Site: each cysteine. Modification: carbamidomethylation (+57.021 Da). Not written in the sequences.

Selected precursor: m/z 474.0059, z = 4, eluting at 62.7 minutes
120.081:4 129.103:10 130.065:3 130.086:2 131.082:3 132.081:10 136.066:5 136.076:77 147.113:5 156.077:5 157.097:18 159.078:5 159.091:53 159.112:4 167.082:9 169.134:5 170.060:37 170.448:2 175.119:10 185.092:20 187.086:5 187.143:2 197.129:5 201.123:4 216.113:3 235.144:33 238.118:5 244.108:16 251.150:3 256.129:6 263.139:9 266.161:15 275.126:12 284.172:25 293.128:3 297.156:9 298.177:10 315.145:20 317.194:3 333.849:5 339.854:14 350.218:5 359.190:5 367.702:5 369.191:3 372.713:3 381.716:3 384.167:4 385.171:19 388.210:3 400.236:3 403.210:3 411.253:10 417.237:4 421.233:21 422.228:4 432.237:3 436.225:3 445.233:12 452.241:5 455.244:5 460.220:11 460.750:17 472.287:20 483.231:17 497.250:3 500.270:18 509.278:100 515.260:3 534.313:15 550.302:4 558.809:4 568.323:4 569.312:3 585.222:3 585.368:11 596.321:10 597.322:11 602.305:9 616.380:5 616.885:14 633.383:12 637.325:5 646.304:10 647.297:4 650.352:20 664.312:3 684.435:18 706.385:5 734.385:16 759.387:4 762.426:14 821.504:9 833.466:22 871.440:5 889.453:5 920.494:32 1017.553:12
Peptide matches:
1) AGWLSVYVPSAEVLHHK, 0.99
Modifications: none
Error: +0.0 ppm
Bonds covered: 12 of 16
Species: Mycobacterium tuberculosis
Measured neutral mass: 1891.994 Da
Residues the ladder does not order: A1-W3, L4-S5, V6-Y7
Interpreted peaks: 147.113 (y1+), 284.172 (y2+), 421.233 (y3+), 534.313 (y4+), 633.383 (y5+), 317.194 (y5++), 762.426 (y6+), 381.716 (y6++), 833.466 (y7+), 417.237 (y7++), 920.494 (y8+), 460.750 (y8++), 1017.553 (y9+), 509.278 (y9++), 339.854 (y9+++), 558.809 (y10++), 315.145 (b3+), 515.260 (b5+), 129.103 (y1-H2O+), 130.086 (y1-NH3+), 266.161 (y2-H2O+), 372.713 (y6-H2O++), 452.241 (y8-NH3++), 500.270 (y9-H2O++), 550.302 (y10-NH3++), 497.250 (b5-H2O+), 596.321 (b6-H2O+), 759.387 (b7-H2O+), 131.082 (internal-SA-CO), 157.097 (internal-PS-CO), 159.078 (internal-SA), 167.082 (internal-PS-H2O), 169.134 (internal-VP-CO), 185.092 (internal-PS), 197.129 (internal-VP), 201.123 (internal-LS), 216.113 (internal-GW-CO), 235.144 (internal-VY-CO), 238.118 (internal-PSA-H2O), 244.108 (internal-GW), 251.150 (internal-LH), 256.129 (internal-PSA), 263.139 (internal-VY), 275.126 (internal-HH), 350.218 (internal-VLH), 385.171 (internal-PSAE), 388.210 (internal-LHH), 597.322 (internal-PSAEVL), 136.076 (Imm-Y), 159.091 (Imm-W)
Probably mixed in: WPVTLHVLPTVR (3+, m/z 473.28): 175.119 (y1+), 472.287 (y4+), 585.368 (y5+), 684.435 (y6+), 821.504 (y7+)

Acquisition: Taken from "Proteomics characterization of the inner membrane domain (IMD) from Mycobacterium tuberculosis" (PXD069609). Derived from Mycobacterium tuberculosis TBR27. Experimental condition: material: inner membrane domain fraction; medium: Middlebrook 7H9 with OADC. The proteins underwent trypsin digestion. MS used: Q Exactive.